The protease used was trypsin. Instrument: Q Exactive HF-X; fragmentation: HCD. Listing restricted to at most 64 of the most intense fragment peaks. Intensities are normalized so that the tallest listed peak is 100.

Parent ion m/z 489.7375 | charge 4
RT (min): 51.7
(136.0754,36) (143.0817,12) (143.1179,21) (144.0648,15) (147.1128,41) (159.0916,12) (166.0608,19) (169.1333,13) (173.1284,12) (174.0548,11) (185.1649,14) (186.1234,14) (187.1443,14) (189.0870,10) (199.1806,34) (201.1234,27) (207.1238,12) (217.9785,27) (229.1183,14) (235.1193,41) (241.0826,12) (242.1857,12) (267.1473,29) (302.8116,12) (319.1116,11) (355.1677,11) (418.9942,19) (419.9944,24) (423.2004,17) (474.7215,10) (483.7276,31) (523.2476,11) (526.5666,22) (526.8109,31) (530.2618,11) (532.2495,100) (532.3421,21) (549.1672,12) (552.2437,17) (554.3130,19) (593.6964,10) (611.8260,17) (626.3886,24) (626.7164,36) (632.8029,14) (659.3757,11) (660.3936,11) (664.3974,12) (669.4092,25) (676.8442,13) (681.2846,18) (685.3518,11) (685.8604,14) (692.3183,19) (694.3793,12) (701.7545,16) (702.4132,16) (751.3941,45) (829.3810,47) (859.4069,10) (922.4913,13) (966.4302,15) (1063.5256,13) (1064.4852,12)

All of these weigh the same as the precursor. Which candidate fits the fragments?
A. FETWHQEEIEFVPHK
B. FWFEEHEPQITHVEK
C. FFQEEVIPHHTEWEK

Choice C (FFQEEVIPHHTEWEK). Series b and y, matched ions: 1 for A, 1 for B and 11 for C.

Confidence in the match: 0.99
Peak identities:
- 147.1128: y1
- 159.0916: imm. W
- 267.1473: a2
- 355.1677: y8(3+)
- 423.2004: b3
- 474.7215: y7-H2O(2+)
- 483.7276: y7(2+)
- 523.2476: y8-H2O(2+)
- 532.2495: y8(2+)
- 552.2437: b4
- 632.8029: b10(2+)
- 681.2846: b5
- 692.3183: y5
- 829.3810: y6
- 966.4302: y7